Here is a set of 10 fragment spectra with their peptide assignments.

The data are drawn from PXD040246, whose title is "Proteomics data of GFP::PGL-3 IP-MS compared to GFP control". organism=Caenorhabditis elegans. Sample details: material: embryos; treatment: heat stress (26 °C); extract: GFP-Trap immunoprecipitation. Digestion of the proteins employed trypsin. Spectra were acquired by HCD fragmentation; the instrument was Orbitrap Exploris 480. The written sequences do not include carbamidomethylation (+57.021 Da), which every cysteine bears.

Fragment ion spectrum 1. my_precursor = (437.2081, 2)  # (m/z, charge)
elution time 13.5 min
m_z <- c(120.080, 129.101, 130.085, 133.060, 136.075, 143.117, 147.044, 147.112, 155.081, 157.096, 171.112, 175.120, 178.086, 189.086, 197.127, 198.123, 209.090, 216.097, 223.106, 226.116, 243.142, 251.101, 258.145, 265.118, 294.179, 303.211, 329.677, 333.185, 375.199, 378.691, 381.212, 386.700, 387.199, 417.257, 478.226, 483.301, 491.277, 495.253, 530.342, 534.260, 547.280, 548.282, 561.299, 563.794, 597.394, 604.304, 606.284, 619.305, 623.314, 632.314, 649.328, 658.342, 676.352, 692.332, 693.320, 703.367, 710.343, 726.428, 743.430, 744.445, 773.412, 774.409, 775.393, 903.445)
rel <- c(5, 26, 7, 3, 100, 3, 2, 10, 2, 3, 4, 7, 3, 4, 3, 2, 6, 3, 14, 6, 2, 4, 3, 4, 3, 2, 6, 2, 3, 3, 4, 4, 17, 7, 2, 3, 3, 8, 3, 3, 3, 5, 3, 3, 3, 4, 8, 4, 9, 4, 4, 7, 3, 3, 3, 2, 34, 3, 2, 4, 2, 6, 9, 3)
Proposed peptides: {"YSQNSFK": "99%"}
Calculated monoisotopic mass: 872.4028 Da
Share of listed intensity explained: 56%
Bonds covered: 6 of 6
Taxon: Caenorhabditis elegans
Order not fixed by the main ion series: none
Peak assignments:
136.08 imm(Y)
710.34 y6
129.10 y1-H2O
223.11 a2
147.11 y1
623.31 y5
495.25 y4
606.28 y5-NH3
130.09 y1-NH3
120.08 imm(F)
381.21 y3
251.10 b2
692.33 y6-H2O
693.32 y6-NH3
294.18 y2
216.10 internal SQ
478.23 y4-NH3

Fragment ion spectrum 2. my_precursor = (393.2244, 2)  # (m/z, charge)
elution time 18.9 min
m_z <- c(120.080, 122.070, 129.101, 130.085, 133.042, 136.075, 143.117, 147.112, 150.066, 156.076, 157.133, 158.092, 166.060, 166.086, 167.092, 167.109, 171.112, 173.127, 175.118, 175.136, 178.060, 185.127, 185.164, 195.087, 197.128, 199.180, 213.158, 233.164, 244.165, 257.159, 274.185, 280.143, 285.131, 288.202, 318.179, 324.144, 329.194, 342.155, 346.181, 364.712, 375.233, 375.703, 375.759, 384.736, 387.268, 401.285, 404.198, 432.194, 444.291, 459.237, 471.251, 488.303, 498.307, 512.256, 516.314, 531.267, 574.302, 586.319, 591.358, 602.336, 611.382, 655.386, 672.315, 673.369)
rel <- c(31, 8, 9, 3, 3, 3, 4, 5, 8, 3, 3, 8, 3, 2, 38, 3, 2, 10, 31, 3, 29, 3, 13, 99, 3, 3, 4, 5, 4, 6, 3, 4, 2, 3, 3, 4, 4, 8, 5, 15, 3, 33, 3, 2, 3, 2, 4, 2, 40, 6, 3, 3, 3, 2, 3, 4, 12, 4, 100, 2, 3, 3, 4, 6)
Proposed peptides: {"GHFGIVR": "99%"}
Calculated monoisotopic mass: 784.4344 Da
Share of listed intensity explained: 64%
Bonds covered: 6 of 6
Taxon: Caenorhabditis elegans
Order not fixed by the main ion series: none
Peak assignments:
591.36 y5
195.09 b2
444.29 y4
167.09 a2
120.08 imm(F)
175.12 y1
364.71 y6++
185.16 internal IV-CO
342.16 b3
158.09 y1-NH3
257.16 y2-NH3
143.12 internal GI-CO
213.16 internal IV
324.14 b3-H2O
274.19 y2
387.27 y3
318.18 internal FGI
512.26 b5
285.13 internal HF
171.11 internal GI

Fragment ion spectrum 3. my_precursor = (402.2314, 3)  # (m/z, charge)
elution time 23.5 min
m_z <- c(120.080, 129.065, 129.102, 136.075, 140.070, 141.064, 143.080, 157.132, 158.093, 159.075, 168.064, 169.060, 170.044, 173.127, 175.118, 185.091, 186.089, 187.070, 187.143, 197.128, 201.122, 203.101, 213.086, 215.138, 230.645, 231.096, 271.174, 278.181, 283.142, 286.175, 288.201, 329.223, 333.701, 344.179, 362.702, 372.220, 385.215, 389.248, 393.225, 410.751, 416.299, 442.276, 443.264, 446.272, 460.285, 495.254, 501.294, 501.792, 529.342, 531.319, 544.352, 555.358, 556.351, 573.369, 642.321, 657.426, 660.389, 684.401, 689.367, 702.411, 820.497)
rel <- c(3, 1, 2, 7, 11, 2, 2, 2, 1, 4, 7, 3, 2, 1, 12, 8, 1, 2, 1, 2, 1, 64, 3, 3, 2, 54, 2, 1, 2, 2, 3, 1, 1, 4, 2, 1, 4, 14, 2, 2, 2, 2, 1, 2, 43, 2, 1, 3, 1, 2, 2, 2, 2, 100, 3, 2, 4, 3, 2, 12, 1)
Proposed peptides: {"GQQAYLQLKR": "90%"}
Calculated monoisotopic mass: 1203.6724 Da
Share of listed intensity explained: 9%
Bonds covered: 7 of 9
Taxon: Caenorhabditis elegans
Order not fixed by the main ion series: G1-Q2, L8-K9
Peak assignments:
175.12 y1
136.08 imm(Y)
501.79 y8-NH3++
169.06 b2-NH3
544.35 y4
416.30 y3
410.75 y6++
446.27 y7++
657.43 y5
158.09 a2
329.22 y5++
820.50 y6
186.09 b2

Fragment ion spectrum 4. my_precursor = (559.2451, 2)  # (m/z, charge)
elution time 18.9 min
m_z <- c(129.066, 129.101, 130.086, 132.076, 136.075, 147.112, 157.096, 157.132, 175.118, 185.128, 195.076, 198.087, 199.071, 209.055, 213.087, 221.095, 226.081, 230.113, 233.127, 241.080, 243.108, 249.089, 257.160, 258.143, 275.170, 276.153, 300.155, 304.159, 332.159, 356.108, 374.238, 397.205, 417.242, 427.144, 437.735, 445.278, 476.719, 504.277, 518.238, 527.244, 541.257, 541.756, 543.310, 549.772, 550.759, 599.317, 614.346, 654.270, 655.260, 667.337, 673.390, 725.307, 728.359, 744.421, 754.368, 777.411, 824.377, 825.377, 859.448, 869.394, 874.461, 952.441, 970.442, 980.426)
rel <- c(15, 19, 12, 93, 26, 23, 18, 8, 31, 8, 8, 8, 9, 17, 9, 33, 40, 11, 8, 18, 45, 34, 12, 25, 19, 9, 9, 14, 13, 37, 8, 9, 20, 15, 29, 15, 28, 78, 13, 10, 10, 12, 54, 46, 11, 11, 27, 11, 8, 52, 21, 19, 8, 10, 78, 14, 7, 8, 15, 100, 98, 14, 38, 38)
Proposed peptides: {"M(ox)TDSYSLER": "99%"}
Calculated monoisotopic mass: 1116.4757 Da
Share of listed intensity explained: 35%
Bonds covered: 8 of 8
Taxon: Caenorhabditis elegans
Order not fixed by the main ion series: none
Peak assignments:
869.39 y7
754.37 y6
504.28 y4
667.34 y5
970.44 y8
249.09 b2
221.10 a2
175.12 y1
476.72 y8-H2O++
136.08 imm(Y)
417.24 y3
304.16 y2
527.24 prec-CH4SO++

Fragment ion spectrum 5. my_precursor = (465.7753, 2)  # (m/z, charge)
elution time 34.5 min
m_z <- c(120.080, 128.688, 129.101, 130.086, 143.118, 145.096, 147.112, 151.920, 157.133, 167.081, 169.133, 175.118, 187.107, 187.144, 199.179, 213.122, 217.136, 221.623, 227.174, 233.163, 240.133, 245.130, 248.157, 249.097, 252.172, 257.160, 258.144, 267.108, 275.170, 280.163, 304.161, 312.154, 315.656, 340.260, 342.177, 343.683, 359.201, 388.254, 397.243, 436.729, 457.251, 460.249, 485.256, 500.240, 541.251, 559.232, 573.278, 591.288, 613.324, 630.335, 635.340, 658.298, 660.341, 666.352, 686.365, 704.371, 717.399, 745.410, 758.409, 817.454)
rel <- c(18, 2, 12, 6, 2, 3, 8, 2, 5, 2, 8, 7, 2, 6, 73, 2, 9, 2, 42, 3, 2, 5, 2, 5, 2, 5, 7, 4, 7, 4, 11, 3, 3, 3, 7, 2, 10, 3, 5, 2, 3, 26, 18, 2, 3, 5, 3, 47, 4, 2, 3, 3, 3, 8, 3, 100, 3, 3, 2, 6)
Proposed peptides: {"LIIMTPSR": "99%"}
Calculated monoisotopic mass: 929.5368 Da
Share of listed intensity explained: 63%
Bonds covered: 6 of 7
Taxon: Caenorhabditis elegans
Order not fixed by the main ion series: P6-S7
Peak assignments:
704.37 y6
199.18 a2
591.29 y5
227.17 b2
460.25 y4
359.20 y3
217.14 internal IM-CO
342.18 y3-NH3
175.12 y1
817.45 y7
245.13 internal IM
340.26 b3
573.28 y5-H2O
686.37 y6-H2O
343.68 y6-H2O++
221.62 y4-H2O++

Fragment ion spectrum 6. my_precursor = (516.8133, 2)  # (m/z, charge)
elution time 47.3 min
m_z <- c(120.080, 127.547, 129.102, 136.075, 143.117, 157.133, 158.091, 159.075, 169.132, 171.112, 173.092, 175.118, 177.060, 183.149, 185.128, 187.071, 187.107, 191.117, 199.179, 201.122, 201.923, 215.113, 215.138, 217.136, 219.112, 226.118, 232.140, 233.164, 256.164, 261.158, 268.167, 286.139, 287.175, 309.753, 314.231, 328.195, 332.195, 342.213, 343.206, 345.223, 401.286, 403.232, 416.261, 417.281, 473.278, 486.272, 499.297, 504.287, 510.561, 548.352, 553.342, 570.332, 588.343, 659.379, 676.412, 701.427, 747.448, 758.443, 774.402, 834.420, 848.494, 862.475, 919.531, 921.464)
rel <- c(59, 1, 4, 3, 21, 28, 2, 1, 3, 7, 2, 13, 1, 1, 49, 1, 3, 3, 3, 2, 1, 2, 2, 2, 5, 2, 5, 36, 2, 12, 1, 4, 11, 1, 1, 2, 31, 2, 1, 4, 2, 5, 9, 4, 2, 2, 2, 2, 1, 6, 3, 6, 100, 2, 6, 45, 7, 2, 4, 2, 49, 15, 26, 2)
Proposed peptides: {"IAFIATALGR": "99%"}
Calculated monoisotopic mass: 1031.6128 Da
Share of listed intensity explained: 82%
Bonds covered: 8 of 9
Taxon: Caenorhabditis elegans
Order not fixed by the main ion series: A5-T6
Peak assignments:
588.34 y6
120.08 imm(F)
185.13 b2
848.49 y8
701.43 y7
233.16 internal FI-CO
332.20 b3
157.13 a2
919.53 y9
143.12 internal LG-CO
175.12 y1
261.16 internal FI
416.26 y4
171.11 internal LG
570.33 y6-H2O
232.14 y2
403.23 internal AFIA
219.11 internal AF
345.22 y3
191.12 internal AF-CO
328.20 y3-NH3
342.21 y7-H2O++
215.11 y2-NH3
499.30 y5-H2O
158.09 y1-NH3
173.09 internal AT

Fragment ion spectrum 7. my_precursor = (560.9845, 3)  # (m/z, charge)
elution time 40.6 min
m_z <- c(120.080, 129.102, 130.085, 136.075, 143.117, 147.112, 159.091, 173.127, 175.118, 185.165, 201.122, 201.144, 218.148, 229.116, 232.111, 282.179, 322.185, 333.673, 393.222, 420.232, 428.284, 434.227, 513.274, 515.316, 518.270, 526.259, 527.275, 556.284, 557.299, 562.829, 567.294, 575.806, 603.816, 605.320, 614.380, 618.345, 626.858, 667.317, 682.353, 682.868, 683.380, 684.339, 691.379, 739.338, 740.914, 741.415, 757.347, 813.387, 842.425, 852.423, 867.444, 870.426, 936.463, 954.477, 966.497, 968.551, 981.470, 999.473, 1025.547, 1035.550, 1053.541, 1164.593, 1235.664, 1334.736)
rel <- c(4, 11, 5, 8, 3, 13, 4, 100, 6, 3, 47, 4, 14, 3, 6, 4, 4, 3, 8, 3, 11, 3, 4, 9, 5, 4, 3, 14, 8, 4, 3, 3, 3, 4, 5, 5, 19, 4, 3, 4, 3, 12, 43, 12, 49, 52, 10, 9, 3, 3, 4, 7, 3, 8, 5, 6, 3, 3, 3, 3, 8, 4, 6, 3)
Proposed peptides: {"SLVEQRPAWVSPLAK": "99%"}
Calculated monoisotopic mass: 1679.9359 Da
Share of listed intensity explained: 65%
Bonds covered: 10 of 14
Taxon: Caenorhabditis elegans
Order not fixed by the main ion series: S1-L2, P7-W9, P12-L13
Peak assignments:
173.13 a2
741.42 y13++ iso1
740.91 y13++
201.12 b2
691.38 y12++
626.86 y11++
218.15 y2
147.11 y1
428.28 y4
129.10 y1-H2O
515.32 y5
968.55 y9
130.09 y1-NH3
618.35 y11-NH3++
614.38 y6
682.87 y12-NH3++
562.83 y10++
159.09 imm(W)
282.18 b3-H2O
513.27 internal VEQR
229.12 internal VE

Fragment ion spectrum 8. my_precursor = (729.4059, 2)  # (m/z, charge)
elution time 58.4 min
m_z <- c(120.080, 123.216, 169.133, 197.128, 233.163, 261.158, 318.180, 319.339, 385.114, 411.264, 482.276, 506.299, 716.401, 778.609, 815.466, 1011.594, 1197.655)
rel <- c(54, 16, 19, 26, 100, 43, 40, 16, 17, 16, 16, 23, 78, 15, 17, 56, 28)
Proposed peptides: {"FIGEPVVPIDIMK": "90%"}
Calculated monoisotopic mass: 1456.8000 Da
Share of listed intensity explained: 83%
Bonds covered: 5 of 12
Taxon: Caenorhabditis elegans
Order not fixed by the main ion series: F1-I2, P5-V6, P8-K13
Peak assignments:
233.16 a2
716.40 y6
1011.59 y9
120.08 imm(F)
261.16 b2
318.18 b3
1197.66 y11
197.13 internal PV
506.30 y9++
169.13 internal PV-CO
815.47 y7

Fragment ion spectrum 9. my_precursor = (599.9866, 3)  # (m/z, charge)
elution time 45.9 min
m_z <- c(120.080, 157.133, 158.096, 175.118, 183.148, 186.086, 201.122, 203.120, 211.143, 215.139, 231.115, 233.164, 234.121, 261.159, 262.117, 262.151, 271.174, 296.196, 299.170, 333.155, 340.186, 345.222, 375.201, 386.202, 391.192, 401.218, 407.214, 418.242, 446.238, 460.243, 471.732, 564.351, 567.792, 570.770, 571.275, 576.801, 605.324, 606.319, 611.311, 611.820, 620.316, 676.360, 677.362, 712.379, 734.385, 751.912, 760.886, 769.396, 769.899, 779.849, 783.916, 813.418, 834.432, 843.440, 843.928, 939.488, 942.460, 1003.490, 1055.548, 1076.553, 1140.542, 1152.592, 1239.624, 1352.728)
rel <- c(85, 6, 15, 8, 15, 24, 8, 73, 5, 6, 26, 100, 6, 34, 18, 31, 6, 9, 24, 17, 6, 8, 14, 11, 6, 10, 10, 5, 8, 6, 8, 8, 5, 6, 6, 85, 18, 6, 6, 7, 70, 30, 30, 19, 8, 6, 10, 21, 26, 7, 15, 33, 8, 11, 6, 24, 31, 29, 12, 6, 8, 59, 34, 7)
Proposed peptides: {"IFNALSPIEHATIESR": "99%"}
Calculated monoisotopic mass: 1796.9421 Da
Share of listed intensity explained: 72%
Bonds covered: 13 of 15
Taxon: Caenorhabditis elegans
Order not fixed by the main ion series: I1-F2, T12-I13
Peak assignments:
233.16 a2
576.80 y10++
120.08 imm(F)
620.32 y11++
1152.59 y10
261.16 b2
1239.62 y11
813.42 y7
942.46 y8
262.15 y2
676.36 y6
769.90 y14++ iso1
186.09 internal NA
299.17 internal NAL
769.40 y14++
712.38 y13++
605.32 y5
262.12 internal FN
333.16 internal FNA
183.15 internal PI-CO
375.20 b3
1055.55 y9
386.20 internal NALS
407.21 y7++
760.89 y14-NH3++
471.73 y8++
446.24 b4
201.12 internal LS
175.12 y1
391.19 y3
215.14 internal TI
340.19 internal PIE
611.31 y11-H2O++
234.12 internal FN-CO
567.79 y10-H2O++
418.24 a4
211.14 internal PI

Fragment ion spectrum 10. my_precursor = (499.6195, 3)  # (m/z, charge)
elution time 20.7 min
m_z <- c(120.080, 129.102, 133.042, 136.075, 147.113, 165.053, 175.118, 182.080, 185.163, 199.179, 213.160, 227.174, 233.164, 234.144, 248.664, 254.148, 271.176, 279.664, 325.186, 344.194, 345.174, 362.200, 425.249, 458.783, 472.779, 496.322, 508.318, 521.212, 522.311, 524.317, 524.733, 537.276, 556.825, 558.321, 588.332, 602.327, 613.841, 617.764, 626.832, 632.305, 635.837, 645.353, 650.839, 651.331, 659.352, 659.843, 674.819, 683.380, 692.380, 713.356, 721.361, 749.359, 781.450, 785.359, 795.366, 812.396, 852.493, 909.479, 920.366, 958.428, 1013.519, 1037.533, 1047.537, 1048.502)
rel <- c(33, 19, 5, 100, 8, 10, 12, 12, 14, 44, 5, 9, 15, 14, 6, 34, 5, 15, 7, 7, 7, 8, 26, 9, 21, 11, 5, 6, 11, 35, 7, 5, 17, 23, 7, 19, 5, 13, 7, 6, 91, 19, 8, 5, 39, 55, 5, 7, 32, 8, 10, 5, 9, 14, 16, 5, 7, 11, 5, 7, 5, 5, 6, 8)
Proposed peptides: {"LLTRPEAASPVQSK": "99%"}
Calculated monoisotopic mass: 1495.8358 Da
Share of listed intensity explained: 34%
Bonds covered: 9 of 13
Taxon: Caenorhabditis elegans
Order not fixed by the main ion series: T3-R4, P5-A7, P10-V11
Peak assignments:
635.84 y12++
199.18 a2
692.38 y13++
558.32 y5
645.35 y6
129.10 y1-H2O
279.66 y5++
234.14 y2
227.17 b2
781.45 b7
147.11 y1
362.20 y3
852.49 b8
344.19 y3-H2O
325.19 internal PVQ
345.17 y3-NH3
683.38 y13-H2O++
626.83 y12-H2O++
1013.52 y10